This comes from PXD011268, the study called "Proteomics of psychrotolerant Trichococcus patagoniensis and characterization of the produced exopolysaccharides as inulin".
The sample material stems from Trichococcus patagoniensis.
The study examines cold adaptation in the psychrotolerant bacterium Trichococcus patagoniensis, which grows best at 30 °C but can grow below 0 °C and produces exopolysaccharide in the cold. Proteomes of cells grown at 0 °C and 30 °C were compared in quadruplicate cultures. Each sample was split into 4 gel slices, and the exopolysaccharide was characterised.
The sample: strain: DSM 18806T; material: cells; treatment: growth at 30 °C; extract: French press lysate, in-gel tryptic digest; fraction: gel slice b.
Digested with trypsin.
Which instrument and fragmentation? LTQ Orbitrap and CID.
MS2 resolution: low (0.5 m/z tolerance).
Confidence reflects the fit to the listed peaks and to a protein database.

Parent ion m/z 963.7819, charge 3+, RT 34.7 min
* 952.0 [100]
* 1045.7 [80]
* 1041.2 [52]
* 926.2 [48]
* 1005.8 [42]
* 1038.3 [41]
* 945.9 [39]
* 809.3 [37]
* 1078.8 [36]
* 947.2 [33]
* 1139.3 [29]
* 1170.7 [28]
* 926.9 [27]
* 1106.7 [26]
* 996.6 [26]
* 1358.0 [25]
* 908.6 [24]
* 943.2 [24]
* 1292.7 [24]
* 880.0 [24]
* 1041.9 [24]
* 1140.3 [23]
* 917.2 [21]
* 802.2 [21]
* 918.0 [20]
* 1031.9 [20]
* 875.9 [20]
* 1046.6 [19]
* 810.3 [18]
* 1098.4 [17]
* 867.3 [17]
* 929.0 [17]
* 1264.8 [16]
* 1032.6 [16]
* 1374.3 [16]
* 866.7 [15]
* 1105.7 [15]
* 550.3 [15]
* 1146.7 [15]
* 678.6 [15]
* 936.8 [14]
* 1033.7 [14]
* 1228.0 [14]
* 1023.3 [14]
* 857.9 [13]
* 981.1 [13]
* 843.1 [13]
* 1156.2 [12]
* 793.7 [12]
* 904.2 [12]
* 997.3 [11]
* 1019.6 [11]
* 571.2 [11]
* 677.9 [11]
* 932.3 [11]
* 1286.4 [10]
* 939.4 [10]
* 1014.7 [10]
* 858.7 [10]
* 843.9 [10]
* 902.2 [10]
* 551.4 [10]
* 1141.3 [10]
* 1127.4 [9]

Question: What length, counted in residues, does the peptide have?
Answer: The peptide is 28 residues long.

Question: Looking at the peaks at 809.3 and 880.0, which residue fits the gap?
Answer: The two peaks differ by 70.7; this matches alanine (A), residue mass 71.0.

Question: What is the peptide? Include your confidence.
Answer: EGVDGLKTGTTLESGASFTGTAMQDEMR 99%

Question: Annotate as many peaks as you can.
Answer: 571.2 is b6 | 677.9 is y5 | 802.2 is b17 2+ | 809.3 is y6 | 810.3 is y6 isotope | 875.9 is b18 2+ | 880.0 is y7 | 926.2 is b19 2+ | 945.9 is b20-H2O 2+ | 981.1 is y8 | 1005.8 is b21 2+ | 1038.3 is y9 | 1041.2 is b22 2+ | 1045.7 is y20 2+ | 1106.7 is b23 2+ | 1139.3 is y10 | 1140.3 is y10 isotope | 1170.7 is b24 2+ | 1228.0 is b25 2+ | 1286.4 is y11 | 1292.7 is b26 2+ | 1358.0 is b27 2+

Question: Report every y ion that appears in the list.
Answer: y5, y6, y7, y8, y9, y10, y11 and y20.

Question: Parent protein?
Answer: serine-type D-Ala-D-Ala carboxypeptidase (C8U37_1134, A0A2T5IIE6), residues 251 to 278.